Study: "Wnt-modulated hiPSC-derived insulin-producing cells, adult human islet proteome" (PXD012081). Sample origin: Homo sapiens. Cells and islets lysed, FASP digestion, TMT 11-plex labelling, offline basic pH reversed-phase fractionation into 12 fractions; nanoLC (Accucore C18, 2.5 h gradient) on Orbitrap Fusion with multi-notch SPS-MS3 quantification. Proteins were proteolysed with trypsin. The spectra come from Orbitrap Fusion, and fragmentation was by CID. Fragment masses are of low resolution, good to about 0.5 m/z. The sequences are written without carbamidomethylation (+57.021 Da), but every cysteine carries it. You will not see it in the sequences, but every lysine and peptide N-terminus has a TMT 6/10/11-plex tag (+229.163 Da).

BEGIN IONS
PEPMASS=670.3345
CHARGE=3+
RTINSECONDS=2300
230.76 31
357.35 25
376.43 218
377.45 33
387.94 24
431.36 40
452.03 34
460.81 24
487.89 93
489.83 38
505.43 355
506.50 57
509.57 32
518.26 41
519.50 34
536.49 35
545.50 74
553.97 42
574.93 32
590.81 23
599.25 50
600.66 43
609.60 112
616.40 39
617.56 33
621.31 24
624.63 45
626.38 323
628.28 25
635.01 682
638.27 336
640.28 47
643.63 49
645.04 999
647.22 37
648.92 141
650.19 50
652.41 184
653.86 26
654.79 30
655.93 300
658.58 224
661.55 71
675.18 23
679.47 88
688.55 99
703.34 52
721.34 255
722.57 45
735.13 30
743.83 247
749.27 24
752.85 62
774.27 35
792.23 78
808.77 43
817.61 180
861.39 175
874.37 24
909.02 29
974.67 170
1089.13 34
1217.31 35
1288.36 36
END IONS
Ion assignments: 376.43 -> y1 +K, 505.43 -> y2 +E, 721.34 -> y4 +SE, 460.81 -> y6 2+ +QA, 518.26 -> y7 2+ +D, 574.93 -> y8 2+ +I, 861.39 -> b6, 974.67 -> b7 +I, 487.89 -> b7 2+, 545.50 -> b8 2+ +D, 609.60 -> b9 2+ +Q, 645.04 -> b10 2+ +A, 688.55 -> b11 2+ +S, 752.85 -> b12 2+ +E, 817.61 -> b13 2+ +E, 616.40 -> y3-H2O, 703.34 -> y4-H2O, 679.47 -> b11-H2O 2+, 743.83 -> b12-H2O 2+, 377.45 -> y1 isotope, 506.50 -> y2 isotope
Suggested sequence: AMENGEIDQASEEK
Probability correct: 99%
Competing matches: none
Monoisotopic mass: 2007.9825 Da
Precursor mass error: -0.4 ppm
Explained intensity: 49%
Cleavages seen: 8 of 13
From protein: Oxysterol-binding protein-related protein 1 (OSBPL1A, Q9BXW6)
Protein positions: 880-893
Precursor neutral mass: 2007.982 Da
Order not fixed by the main ion series: A1-E6